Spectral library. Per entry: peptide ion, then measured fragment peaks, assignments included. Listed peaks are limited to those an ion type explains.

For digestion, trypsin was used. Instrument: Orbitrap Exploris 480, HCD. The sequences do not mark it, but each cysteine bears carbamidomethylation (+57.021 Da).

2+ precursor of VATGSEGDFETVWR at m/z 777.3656
1383.619 <383> y12; 1282.567 <541> y11; 1225.550 <335> y10
1138.515 <413> y9; 1120.502 <62> y9-H2O; 1009.471 <999> y8
952.446 <231> y7; 837.424 <339> y6; 768.360 <106> precursor-H2O++
718.830 <59> y13-H2O++; 692.308 <138> y12++; 690.356 <255> y5
683.308 <122> y12-H2O++; 561.314 <241> y4; 527.242 <65> b6-H2O
460.265 <123> y3; 398.205 <65> b5-H2O; 375.148 <72> TGSE internal
361.197 <279> y2; 311.171 <84> b4-H2O; 272.159 <113> b3
246.108 <87> TGS internal; 228.098 <67> TGS-H2O internal; 217.082 <69> SE internal
201.123 <52> TV internal; 175.119 <252> y1; 173.091 <87> AT internal
171.112 <551> b2; 159.092 <67> Imm-W; 159.076 <129> TG internal
143.118 <335> a2; 120.081 <136> Imm-F; 102.055 <39> Imm-E
Est. probability: 99%

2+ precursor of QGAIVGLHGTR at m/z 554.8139
980.565 <109> y10; 923.543 <141> y9; 852.503 <280> y8
739.420 <789> y7; 640.352 <999> y6; 583.330 <89> y5
546.306 <641> precursor-NH3++; 545.809 <582> precursor-H2O++; 509.271 <84> b6-NH3
470.246 <248> y4; 462.274 <32> y9++; 452.250 <66> b5-NH3
451.266 <42> b5-H2O; 426.753 <45> y8++; 370.210 <206> b4
353.181 <222> b4-NH3; 352.197 <78> b4-H2O; 342.212 <50> a4
333.187 <166> y3; 320.681 <43> y6++; 257.124 <380> b3
242.150 <38> GAI internal; 240.097 <70> b3-NH3; 239.114 <76> b3-H2O
229.130 <31> a3; 186.087 <217> b2; 185.129 <42> AI internal
175.119 <91> y1; 169.061 <37> b2-NH3; 168.077 <74> b2-H2O
158.093 <36> a2; 157.134 <110> AI-CO internal; 110.071 <70> Imm-H
101.071 <170> a1
Est. probability: 99%